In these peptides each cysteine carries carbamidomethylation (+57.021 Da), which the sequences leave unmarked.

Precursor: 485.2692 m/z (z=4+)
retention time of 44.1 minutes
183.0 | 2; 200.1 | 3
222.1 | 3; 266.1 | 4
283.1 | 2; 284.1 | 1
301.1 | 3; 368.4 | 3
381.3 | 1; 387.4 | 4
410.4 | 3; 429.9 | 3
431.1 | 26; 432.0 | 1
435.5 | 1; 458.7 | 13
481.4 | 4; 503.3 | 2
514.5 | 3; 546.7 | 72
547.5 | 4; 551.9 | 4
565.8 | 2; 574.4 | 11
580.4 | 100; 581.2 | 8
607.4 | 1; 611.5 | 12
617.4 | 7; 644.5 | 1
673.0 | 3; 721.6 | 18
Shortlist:
#1 AQTPVPGKGPFGRDELLR | high, 99%
Modifications: none
Precursor mass error: -0.3 ppm
Share of listed intensity explained: 73%
Bond coverage: 7 of 17
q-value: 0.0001
Observed mass: 1937.048 Da
Order taken from the database: A1-Q2, G7-K8, P10-R18
Ion assignments:
183.0 | 2 <b2-NH3>; 200.1 | 3 <b2>
222.1 | 3 <?>; 266.1 | 4 <?>
283.1 | 2 <?>; 284.1 | 1 <?>
301.1 | 3 <b3>; 368.4 | 3 <y9(3+)>
381.3 | 1 <?>; 387.4 | 4 <?>
410.4 | 3 <?>; 429.9 | 3 <?>
431.1 | 26 <?>; 432.0 | 1 <?>
435.5 | 1 <?>; 458.7 | 13 <b10-H2O(2+) or b10-NH3(2+)>
481.4 | 4 <?>; 503.3 | 2 <?>
514.5 | 3 <y14(3+)>; 546.7 | 72 <y15(3+)>
547.5 | 4 <?>; 551.9 | 4 <y9(2+)>
565.8 | 2 <?>; 574.4 | 11 <y16-H2O(3+)>
580.4 | 100 <y10(2+)>; 581.2 | 8 <?>
607.4 | 1 <?>; 611.5 | 12 <?>
617.4 | 7 <?>; 644.5 | 1 <?>
673.0 | 3 <y12(2+)>; 721.6 | 18 <y13(2+)>

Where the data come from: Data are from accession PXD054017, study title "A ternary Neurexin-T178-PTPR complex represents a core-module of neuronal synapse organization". Organisms in this study: Mus musculus and Rattus norvegicus. Experimental condition: material: brain membrane fraction; genotype: NRX3 knockout; treatment: affinity purification with anti-NRX3; method: Orbitrap Elite, CID top10. The sample was digested using trypsin. Fragmentation mode: CID. Expect fragment mass errors of up to 0.5 m/z.